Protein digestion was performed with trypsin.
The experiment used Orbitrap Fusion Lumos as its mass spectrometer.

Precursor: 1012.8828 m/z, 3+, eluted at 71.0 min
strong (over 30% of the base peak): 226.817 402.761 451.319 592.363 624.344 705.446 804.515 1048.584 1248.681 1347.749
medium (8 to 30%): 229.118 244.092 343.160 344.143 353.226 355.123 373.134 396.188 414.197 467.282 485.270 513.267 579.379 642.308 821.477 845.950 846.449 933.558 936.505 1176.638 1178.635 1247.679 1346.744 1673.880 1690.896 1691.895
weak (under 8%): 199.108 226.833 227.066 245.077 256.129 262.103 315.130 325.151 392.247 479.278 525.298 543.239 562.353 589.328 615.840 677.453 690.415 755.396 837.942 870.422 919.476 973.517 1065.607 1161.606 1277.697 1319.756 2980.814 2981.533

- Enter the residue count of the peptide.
  It has 23 residues.

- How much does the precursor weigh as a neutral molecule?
  3035.627 Da = 3 × (m/z − 1.00728).

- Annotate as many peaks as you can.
  b4+ at 705.446, b5+ at 804.515, b3+ at 592.363, y1+ at 451.319, b10+ iso1 at 1347.749, b9+ iso1 at 1248.681, b7+ at 1048.584, y13+ iso1 at 1691.895, b9+ at 1247.679, b10+ at 1346.744, b6+ at 933.558, y5+ at 936.505, y2+ at 579.379, y7+ at 1178.635, y4+ at 821.477, y13+ at 1690.896, int. DQ at 244.092, y13++ iso1 at 846.449, b8+ at 1176.638, int. EDQ at 373.134, int. PTGSAV at 513.267, int. EDQ-H2O at 355.123, int. VED at 344.143, y13++ at 845.950, int. DQAV at 414.197, int. VE at 229.118, y13-NH3+ at 1673.880, int. IDN at 343.160, y8+ at 1277.697, int. ED-H2O at 227.066, b2+ at 479.278, y2-NH3+ at 562.353, int. DQA at 315.130, b1+ at 392.247, y3-NH3+ at 690.415, y6++ at 525.298, int. PT at 199.108, int. PTG at 256.129, a4+ at 677.453, y5-NH3+ at 919.476, y7-NH3+ at 1161.606, int. ED at 245.077

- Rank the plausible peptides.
  (+304.21)-SSLLVEDQAVPTGSAVEIDNQQK(+304.21)
Conf.: confident, 99%

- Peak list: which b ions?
  b1, b2, b3, b4, b5, b6, b7, b8, b9 and b10.